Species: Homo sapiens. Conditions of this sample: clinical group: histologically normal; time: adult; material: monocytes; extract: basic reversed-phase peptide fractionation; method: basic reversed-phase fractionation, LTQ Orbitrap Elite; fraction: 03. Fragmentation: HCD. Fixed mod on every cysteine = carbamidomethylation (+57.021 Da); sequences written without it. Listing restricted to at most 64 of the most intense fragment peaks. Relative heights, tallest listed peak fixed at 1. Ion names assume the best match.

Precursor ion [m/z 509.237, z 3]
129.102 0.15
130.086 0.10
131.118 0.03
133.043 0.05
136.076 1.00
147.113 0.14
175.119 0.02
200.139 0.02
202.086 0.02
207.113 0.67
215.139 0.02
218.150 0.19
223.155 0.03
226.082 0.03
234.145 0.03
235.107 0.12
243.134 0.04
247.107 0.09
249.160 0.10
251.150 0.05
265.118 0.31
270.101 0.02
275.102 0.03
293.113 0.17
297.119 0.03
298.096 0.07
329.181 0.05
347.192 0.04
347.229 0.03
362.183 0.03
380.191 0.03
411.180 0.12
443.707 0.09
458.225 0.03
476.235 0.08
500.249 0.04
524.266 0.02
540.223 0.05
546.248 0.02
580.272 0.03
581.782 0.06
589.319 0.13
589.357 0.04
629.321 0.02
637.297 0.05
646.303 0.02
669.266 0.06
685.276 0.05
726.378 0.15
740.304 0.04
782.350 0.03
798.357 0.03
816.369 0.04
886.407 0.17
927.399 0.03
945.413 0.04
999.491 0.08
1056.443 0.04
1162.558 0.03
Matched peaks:
y1+ 147.113
y2+ 218.150
y3+ 347.192
y4+ 476.235
y5+ 589.319
y6+ 726.378
y7+ 886.407
y7++ 443.707
y8+ 999.491
y8++ 500.249
y9+ 1162.558
y9++ 581.782
y10++ 646.303
b2+ 235.107
y1-H2O+ 129.102
y1-NH3+ 130.086
y2-H2O+ 200.139
y3-H2O+ 329.181
y4-H2O+ 458.225
y10-H2O++ 637.297
a2+ 207.113
int. LE-CO 215.139
int. HL-CO 223.155
int. LE 243.134
int. HL 251.150
int. YE-CO 265.118
int. CH-CO 270.101
int. YE-H2O 275.102
int. YE 293.113
int. CH 298.096
int. HLE-H2O 362.183
int. HLE 380.191
int. LCH 411.180
int. LCHL 524.266
int. CHLE 540.223
immonium C(cam) 133.043
immonium Y 136.076
Best candidate: AYEYLCHLEEAK 0.99
Mods: only the fixed ones
Share of listed intensity explained: 84%
Neutral mass: 1524.689 Da
Residues the ladder does not order: A1-Y2